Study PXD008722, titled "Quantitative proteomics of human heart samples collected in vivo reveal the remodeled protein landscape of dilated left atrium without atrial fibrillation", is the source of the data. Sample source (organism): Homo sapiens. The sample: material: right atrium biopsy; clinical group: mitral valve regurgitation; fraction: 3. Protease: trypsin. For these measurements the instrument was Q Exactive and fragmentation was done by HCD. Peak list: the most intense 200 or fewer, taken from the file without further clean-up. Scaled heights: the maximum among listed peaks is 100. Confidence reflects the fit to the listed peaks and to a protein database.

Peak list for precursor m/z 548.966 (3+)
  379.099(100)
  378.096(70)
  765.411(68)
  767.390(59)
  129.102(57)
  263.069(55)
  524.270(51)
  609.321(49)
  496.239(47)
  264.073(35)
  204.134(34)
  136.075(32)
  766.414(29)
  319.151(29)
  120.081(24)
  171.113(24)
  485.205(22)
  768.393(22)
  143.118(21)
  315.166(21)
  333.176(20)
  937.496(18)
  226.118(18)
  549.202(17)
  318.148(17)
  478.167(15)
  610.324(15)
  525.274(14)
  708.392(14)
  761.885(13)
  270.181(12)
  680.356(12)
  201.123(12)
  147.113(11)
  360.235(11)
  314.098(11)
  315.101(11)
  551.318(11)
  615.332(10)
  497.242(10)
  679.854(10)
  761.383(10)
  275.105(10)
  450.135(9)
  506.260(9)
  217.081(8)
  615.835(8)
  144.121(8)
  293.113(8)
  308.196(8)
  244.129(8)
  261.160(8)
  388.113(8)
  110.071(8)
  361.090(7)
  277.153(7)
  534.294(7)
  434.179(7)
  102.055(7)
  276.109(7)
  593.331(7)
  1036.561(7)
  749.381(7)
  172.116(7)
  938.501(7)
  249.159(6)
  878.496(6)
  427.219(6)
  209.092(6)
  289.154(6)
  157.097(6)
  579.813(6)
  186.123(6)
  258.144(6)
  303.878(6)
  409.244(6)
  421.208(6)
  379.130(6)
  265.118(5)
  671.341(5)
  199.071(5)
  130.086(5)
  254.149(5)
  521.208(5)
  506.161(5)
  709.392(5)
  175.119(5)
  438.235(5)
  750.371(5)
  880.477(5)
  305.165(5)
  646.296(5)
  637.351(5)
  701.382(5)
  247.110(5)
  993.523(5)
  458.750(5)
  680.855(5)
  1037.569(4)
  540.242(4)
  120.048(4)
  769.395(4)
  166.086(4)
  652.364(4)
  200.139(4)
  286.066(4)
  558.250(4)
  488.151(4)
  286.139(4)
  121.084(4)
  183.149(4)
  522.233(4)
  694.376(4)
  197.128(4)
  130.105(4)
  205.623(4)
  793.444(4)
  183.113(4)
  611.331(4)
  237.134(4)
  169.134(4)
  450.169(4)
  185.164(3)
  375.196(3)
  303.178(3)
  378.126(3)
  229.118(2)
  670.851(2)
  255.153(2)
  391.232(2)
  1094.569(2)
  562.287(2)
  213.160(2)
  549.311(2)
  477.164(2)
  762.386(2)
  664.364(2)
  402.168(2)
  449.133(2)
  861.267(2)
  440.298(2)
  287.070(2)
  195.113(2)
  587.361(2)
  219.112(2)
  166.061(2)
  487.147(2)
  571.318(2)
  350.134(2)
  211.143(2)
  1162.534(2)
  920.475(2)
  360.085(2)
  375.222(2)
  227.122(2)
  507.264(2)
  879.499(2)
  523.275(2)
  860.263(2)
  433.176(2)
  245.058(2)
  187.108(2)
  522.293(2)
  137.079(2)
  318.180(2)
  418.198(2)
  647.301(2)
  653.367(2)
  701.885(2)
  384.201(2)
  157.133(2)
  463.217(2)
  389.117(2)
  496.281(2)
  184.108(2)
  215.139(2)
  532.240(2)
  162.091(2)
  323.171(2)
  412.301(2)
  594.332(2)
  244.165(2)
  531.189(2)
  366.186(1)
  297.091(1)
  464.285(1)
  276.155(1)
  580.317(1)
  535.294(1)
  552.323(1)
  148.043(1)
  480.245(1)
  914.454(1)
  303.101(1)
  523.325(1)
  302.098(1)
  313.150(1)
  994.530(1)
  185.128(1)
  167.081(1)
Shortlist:
1. DKPPLTDIGVLYEGK 0.99
Monoisotopic mass: 1643.8770 Da | Backbone bonds with an ion: 12 of 14 | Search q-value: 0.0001 | Source protein: DENN domain-containing protein 4C (DENND4C, Q5VZ89) | Measured neutral mass: 1643.876 Da
Peak assignments:
102.06  imm(E)
129.10  y1-H2O
130.09  y1-NH3
130.11  y1-H2O isotope
136.08  imm(Y)
137.08  imm(Y) isotope
147.11  y1
162.09  b3-H2O++
186.12  y2-H2O
187.11  y2-NH3
204.13  y2
226.12  b2-H2O
227.12  b2-H2O isotope
244.13  b2
270.18  int IGV
286.14  int DIG
305.17  y5++
308.20  int PPL
315.17  y3-H2O
323.17  b3-H2O
333.18  y3
350.13  int YEG
375.20  b7-H2O++
384.20  b7++
409.24  int PPLT
421.21  b4-NH3
427.22  int PLTD
438.24  b4
463.22  int LYEG
496.24  y4
497.24  y4 isotope
523.33  a5
524.27  int PPLTD
525.27  int PPLTD isotope
534.29  b5-NH3
535.29  b5-NH3 isotope
551.32  b5
552.32  b5 isotope
609.32  y5
610.32  y5 isotope
611.33  y5 2nd isotope
637.35  int PPLTDI
652.36  b6
653.37  b6 isotope
701.38  y13++
701.89  y13++ isotope
708.39  y6
709.39  y6 isotope
749.38  b7-H2O
750.37  b7-NH3
765.41  y7
766.41  y7 isotope
767.39  b7
768.39  b7 isotope
769.40  b7 2nd isotope
878.50  y8
879.50  y8 isotope
880.48  b8
920.48  b9-NH3
937.50  b9
938.50  b9 isotope
993.52  y9
994.53  y9 isotope
1036.56  b10
1037.57  b10 isotope
1094.57  y10